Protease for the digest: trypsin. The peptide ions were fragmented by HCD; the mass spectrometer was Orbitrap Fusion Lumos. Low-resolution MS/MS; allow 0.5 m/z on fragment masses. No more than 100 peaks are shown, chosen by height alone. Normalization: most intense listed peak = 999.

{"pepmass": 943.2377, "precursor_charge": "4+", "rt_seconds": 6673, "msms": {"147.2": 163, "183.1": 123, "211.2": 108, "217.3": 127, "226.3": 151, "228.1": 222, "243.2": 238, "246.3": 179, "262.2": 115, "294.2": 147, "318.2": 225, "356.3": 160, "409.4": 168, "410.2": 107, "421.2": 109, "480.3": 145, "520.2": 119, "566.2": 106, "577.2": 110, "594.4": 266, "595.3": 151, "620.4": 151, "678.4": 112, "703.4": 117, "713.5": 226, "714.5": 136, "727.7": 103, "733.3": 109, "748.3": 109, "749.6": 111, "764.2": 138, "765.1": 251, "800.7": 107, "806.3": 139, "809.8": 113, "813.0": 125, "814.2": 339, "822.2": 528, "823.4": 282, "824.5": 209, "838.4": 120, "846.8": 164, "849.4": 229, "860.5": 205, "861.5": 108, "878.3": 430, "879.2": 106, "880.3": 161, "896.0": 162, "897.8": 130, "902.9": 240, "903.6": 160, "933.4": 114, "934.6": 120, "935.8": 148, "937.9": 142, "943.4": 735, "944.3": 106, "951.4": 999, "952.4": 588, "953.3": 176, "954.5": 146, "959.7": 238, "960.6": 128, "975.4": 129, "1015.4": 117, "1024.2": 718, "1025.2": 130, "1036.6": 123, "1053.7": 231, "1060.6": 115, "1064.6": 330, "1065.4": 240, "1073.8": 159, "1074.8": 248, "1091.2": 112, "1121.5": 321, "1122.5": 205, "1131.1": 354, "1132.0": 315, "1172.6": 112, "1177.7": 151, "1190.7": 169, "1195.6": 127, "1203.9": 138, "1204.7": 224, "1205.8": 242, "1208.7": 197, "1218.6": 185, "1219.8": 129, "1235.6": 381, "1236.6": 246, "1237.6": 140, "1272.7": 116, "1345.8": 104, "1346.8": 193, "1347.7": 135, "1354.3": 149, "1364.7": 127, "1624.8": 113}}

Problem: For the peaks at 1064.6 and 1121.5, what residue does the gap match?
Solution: Gap of 56.9 observed, consistent with residue mass 57.0 for glycine (G).

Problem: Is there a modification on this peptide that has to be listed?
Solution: Modified: yes (N-ethylmaleimide on C26).

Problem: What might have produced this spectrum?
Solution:
  LNKPFLFDTKPLIVQYEVNFQNGIEC(nem)GGAYVK, probability 0.99

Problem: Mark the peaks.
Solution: 951.4 [y8], 1024.2 [b17²⁺], 952.4 [y8 13C], 822.2 [y7], 878.3 [b15²⁺], 1235.6 [y11], 1131.1 [b19²⁺], 814.2 [b14²⁺], 1064.6 [y9], 1121.5 [y10], 823.4 [y7 13C], 594.4 [y6], 1236.6 [y11 13C], 1065.4 [y9 13C], 959.7 [b16²⁺], 713.5 [b6], 228.1 [b2], 860.5 [b7], 1122.5 [y10 13C], 1218.6 [y11-NH3], 246.3 [y2], 409.4 [y3], 147.2 [y1], 356.3 [b3], 1073.8 [b18²⁺], 480.3 [y4], 714.5 [b6 13C], 1219.8 [y11-NH3 13C], 813.0 [y14²⁺], 520.2 [y5-NH3], 933.4 [y8-H2O], 1624.8 [y14], 861.5 [b7 13C]

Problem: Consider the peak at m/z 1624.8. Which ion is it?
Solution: The peak at m/z 1624.8 is the ion y14, which here means the last 14 residues (NFQNGIECGGAYVK), charge 1+.

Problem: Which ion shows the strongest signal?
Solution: The annotation at m/z 951.4 is y8, which stands for the last 8 residues (ECGGAYVK), charge 1+.